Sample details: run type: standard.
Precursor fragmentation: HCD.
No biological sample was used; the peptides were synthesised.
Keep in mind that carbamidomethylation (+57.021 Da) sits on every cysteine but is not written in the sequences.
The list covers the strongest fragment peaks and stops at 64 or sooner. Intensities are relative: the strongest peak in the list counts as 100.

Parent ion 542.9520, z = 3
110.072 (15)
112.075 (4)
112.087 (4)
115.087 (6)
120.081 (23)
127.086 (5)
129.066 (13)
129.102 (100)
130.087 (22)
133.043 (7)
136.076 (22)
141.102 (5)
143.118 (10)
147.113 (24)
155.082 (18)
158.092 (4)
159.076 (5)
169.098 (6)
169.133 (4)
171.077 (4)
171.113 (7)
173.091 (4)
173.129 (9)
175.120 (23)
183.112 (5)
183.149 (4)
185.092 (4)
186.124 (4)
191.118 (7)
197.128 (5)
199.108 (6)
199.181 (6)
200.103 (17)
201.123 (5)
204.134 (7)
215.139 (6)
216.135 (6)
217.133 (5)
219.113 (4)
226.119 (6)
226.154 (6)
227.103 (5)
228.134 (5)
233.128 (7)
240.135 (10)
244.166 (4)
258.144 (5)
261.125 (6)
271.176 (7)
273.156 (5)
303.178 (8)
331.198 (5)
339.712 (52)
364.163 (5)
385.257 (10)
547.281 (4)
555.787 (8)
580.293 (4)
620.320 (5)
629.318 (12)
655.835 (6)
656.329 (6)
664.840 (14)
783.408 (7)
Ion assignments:
- y1, 175.120
- y3, 385.257
- y5++, 339.712
- y9++, 555.787
- y10++, 629.318
- y11++, 664.840
- b2, 129.066
- b3, 200.103
- y1-NH3, 158.092
- y2-NH3, 271.176
- y5-NH3++, 331.198
- y10-H2O++, 620.320
- y11-H2O++, 655.835
- y11-NH3++, 656.329
- int GAV, 228.134
- Imm-H, 110.072
- Imm-R-NH3, 112.087
- Imm-F, 120.081
Candidate sequences:
- AGAVAFSTEDHRPLR	confident, 99%
Modifications: none
Chemical formula: C70H111N23O22
Mass error: +4.2 ppm
Matched intensity: 35%
Observed mass: 1625.834 Da